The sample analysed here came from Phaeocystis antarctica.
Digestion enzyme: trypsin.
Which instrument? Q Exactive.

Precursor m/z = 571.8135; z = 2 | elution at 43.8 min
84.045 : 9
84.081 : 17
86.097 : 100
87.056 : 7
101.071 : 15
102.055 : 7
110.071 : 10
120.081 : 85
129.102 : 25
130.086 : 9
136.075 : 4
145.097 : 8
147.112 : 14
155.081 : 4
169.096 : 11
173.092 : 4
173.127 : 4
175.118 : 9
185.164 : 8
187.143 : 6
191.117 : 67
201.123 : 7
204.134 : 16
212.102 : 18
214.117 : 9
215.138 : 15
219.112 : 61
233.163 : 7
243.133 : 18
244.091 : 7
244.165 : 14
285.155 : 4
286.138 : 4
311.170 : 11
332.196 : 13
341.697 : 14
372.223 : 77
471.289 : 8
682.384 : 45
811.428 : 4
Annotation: {"y1": 147.112, "y2": 204.134, "y4": 372.223, "y5": 471.289, "y7": 682.384, "y7^2": 341.697, "y8": 811.428, "b2": 219.112, "b3": 332.196, "y1-H2O": 129.102, "y1-NH3": 130.086, "a2": 191.117, "internal PA": 169.096, "internal PN": 212.102, "internal NV": 214.117, "internal LE-CO": 215.138, "internal LE": 243.133, "internal PNV": 311.170, "immonium E-H2O": 84.045, "immonium K-NH3": 84.081, "immonium L/I": 86.097, "immonium N": 87.056, "immonium E": 102.055, "immonium F": 120.081}
Peptide candidates:
1. AFLEPNVPAGK (99%)
PTMs: none
Molecular formula: C53H83N13O15
Theoretical neutral mass: 1141.6132 Da
Mass error: -0.6 ppm
Backbone bonds with an ion: 7 of 10
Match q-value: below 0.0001
From protein: Nucleolar protein 56 (PANT1444_LOCUS14298, A0A7S0EYM4)
Protein positions: 87-97
Residues the ladder does not order: A1-F2, P5-N6, P8-A9